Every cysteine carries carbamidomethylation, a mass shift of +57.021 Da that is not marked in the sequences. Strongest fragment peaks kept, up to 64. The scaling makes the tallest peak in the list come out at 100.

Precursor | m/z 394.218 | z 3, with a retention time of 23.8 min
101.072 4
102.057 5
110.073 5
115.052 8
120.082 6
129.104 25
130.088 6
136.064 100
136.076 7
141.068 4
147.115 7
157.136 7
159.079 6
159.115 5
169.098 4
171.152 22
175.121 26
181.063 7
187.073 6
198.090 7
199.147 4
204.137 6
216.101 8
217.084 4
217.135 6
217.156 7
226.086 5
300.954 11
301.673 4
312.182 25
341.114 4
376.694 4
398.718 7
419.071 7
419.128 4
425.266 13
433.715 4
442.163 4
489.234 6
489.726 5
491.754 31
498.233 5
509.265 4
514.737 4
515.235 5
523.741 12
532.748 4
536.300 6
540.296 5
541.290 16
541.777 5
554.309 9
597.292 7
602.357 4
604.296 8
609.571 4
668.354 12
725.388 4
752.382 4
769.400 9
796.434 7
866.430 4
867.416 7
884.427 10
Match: VVGEAKETYGK [0.99]
Modified residues: none | Bonds covered: 7 of 10 | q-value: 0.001 | Precursor neutral mass: 1179.632 Da | Order taken from the database: G3-E4, E7-Y9
Matched peaks:
101.072 4 none
102.057 5 imm E
110.073 5 none
115.052 8 none
120.082 6 none
129.104 25 y1-H2O
130.088 6 y1-NH3
136.064 100 none
136.076 7 imm Y
141.068 4 none
147.115 7 y1
157.136 7 none
159.079 6 none
159.115 5 none
169.098 4 none
171.152 22 a2
175.121 26 none
181.063 7 none
187.073 6 none
198.090 7 none
199.147 4 b2
204.137 6 y2
216.101 8 none
217.084 4 none
217.135 6 none
217.156 7 none
226.086 5 none
300.954 11 none
301.673 4 none
312.182 25 none
341.114 4 none
376.694 4 none
398.718 7 y7 2+
419.071 7 none
419.128 4 none
425.266 13 none
433.715 4 none
442.163 4 none
489.234 6 none
489.726 5 none
491.754 31 y9 2+
498.233 5 none
509.265 4 none
514.737 4 none
515.235 5 none
523.741 12 none
532.748 4 none
536.300 6 none
540.296 5 none
541.290 16 y10 2+
541.777 5 none
554.309 9 none
597.292 7 y5
602.357 4 none
604.296 8 none
609.571 4 none
668.354 12 none
725.388 4 y6
752.382 4 none
769.400 9 none
796.434 7 y7
866.430 4 none
867.416 7 none
884.427 10 none

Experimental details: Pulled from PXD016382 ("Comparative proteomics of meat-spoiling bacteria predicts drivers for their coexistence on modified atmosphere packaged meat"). The sample: material: bacterial cells; medium: meat simulation medium; time: exponential growth phase. Digestion protease: trypsin. Instrument: Q Exactive HF-X; fragmentation: HCD.